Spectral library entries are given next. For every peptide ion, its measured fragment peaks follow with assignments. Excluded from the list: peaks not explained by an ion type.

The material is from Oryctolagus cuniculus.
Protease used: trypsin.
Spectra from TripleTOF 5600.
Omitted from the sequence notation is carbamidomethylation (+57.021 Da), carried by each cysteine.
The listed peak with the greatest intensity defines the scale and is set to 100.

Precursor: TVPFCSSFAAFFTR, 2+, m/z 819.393
120.080 : 21 imm(F) | 173.129 : 20 a2 | 175.119 : 6 y1
201.120 : 4 b2 | 217.134 : 52 internal PF-CO | 219.114 : 4 internal FA
235.107 : 4 internal SF | 245.129 : 26 internal PF | 259.141 : 6 y2-NH3
276.168 : 5 y2 | 290.151 : 4 internal FAA | 304.128 : 6 internal SSF-H2O
306.143 : 4 internal SFA | 308.104 : 6 internal FC | 317.091 : 4 internal CSS-H2O
322.137 : 4 internal SSF | 335.103 : 3 internal CSS | 405.159 : 18 internal PFC
406.205 : 6 y3-NH3 | 423.234 : 8 y3 | 492.194 : 4 internal PFCS
553.275 : 3 y4-NH3 | 570.304 : 15 y4 | 624.313 : 3 y5-NH3
641.341 : 20 y5 | 712.377 : 24 y6 | 859.444 : 24 y7
946.477 : 29 y8 | 1033.505 : 64 y9 | 1193.537 : 100 y10
1340.607 : 31 y11 | 1437.660 : 35 y12
Confidence: high, 99%

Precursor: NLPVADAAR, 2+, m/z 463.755
158.094 : 2 y1-NH3 | 169.134 : 13 internal PV-CO | 175.120 : 6 y1
187.070 : 2 internal AD | 197.128 : 8 internal PV | 200.141 : 31 a2
228.133 : 4 b2 | 229.130 : 7 y2-NH3 | 246.154 : 1 y2
258.111 : 5 internal ADA | 268.165 : 3 internal PVA | 300.167 : 3 y3-NH3
317.194 : 28 y3 | 329.149 : 4 internal ADAA | 350.194 : 11 y7(2+)
415.196 : 2 y4-NH3 | 432.219 : 5 y4 | 454.233 : 2 internal PVADA
486.233 : 2 y5-NH3 | 503.259 : 41 y5 | 525.268 : 2 internal PVADAA
602.323 : 28 y6 | 681.360 : 2 b7 | 682.353 : 3 y7-NH3
699.379 : 100 y7
Confidence: high, 99%

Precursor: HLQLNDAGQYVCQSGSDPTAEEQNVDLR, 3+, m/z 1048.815
133.042 : 6 imm(C(cam)) | 175.118 : 16 y1 | 186.089 : 10 internal GQ
251.148 : 15 b2 | 288.203 : 69 y2 | 349.151 : 10 internal GQY
361.200 : 38 b3-H2O | 492.289 : 7 b4 | 502.302 : 13 y4
599.310 : 10 y5-NH3 | 616.342 : 22 y5 | 721.350 : 19 b6
744.395 : 29 y6 | 873.453 : 13 y7 | 949.484 : 6 a9
977.485 : 32 b9 | 1073.539 : 16 y9 | 1140.542 : 16 b10
1239.609 : 10 b11 | 1271.613 : 100 y11 | 1386.657 : 22 y12
Confidence: high, 99%

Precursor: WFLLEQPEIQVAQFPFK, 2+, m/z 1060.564
120.079 : 22 imm(F) | 129.104 : 14 y1-H2O | 294.185 : 14 y2
306.162 : 94 a2 | 334.153 : 100 b2 | 340.188 : 40 internal PEI
371.192 : 24 internal LEQ | 391.236 : 43 y3 | 447.245 : 41 b3
468.245 : 44 internal LEQP | 538.304 : 34 y4 | 560.328 : 9 b4
638.357 : 21 internal PEIQVA | 649.345 : 14 y5-NH3 | 836.460 : 21 y7
1303.700 : 43 y11 | 1414.729 : 12 y12-NH3
Confidence: high, 99%

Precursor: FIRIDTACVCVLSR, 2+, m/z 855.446
112.087 : 5 imm(R-NH3) | 120.081 : 7 imm(F) | 133.043 : 5 imm(C(cam))
175.118 : 9 y1 | 232.110 : 4 internal CV-CO | 233.164 : 17 a2
260.109 : 7 internal CV | 261.163 : 8 b2 | 262.156 : 4 y2
375.235 : 8 y3 | 389.266 : 5 a3 | 400.234 : 18 b3-NH3
417.264 : 26 b3 | 489.242 : 4 b8(2+) | 530.350 : 11 b4
645.365 : 11 b5 | 733.402 : 4 y6 | 799.432 : 6 b7-H2O
817.446 : 3 b7 | 846.443 : 52 parent-H2O(2+) | 893.422 : 4 y7
964.474 : 34 y8 | 977.486 : 7 b8 | 1047.513 : 100 y9-H2O
1076.556 : 3 b9 | 1218.571 : 3 b10-H2O | 1236.589 : 4 b10
1275.622 : 6 y11-H2O | 1293.640 : 5 y11
Confidence: high, 99%